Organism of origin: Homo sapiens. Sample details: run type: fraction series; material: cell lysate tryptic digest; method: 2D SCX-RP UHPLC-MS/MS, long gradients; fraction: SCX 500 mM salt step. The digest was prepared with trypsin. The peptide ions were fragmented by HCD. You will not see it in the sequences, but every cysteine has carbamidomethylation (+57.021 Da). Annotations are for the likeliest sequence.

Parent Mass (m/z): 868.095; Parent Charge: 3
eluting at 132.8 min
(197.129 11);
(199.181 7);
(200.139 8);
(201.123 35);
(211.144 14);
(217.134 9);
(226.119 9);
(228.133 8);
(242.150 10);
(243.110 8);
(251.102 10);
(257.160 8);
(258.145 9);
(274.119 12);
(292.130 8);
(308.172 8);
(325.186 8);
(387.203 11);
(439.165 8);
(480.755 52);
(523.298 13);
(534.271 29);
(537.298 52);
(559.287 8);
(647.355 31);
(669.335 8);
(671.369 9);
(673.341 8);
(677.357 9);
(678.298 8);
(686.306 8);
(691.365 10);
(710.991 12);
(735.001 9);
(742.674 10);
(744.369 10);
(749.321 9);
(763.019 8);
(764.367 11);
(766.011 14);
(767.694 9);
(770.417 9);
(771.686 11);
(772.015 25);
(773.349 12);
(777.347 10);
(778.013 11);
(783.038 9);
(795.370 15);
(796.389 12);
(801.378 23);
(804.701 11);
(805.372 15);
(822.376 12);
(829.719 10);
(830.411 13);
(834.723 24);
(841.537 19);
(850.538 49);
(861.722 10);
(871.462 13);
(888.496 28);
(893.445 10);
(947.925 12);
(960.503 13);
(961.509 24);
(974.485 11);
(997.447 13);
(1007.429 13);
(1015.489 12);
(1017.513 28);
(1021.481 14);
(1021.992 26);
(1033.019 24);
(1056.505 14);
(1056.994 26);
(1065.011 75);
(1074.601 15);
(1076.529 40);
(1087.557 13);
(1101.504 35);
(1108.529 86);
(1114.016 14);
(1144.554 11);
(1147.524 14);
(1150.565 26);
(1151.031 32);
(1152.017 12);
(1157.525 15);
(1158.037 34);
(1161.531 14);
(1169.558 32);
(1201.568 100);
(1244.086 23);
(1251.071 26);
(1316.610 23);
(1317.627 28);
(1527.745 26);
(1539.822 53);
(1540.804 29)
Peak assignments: 201.12 b2 | 257.16 y2-18 | 258.15 y2-17 | 387.20 b3 | 534.27 y4 | 647.36 y5 | 770.42 y14^2 | 801.38 y21^3 | 888.50 y7 | 1033.02 y19-64^2 | 1056.51 y19-17^2 | 1065.01 y19^2 | 1076.53 y20-64^2 | 1108.53 y20^2 | 1201.57 y21^2 | 1539.82 y14
Top candidate: SIWSSSM(+15.99)MHPGPSALEQLLMQQK, possible / SIWSSSMM(+15.99)HPGPSALEQLLMQQK, unlikely
The site of the modification is ambiguous.
Organism: Homo sapiens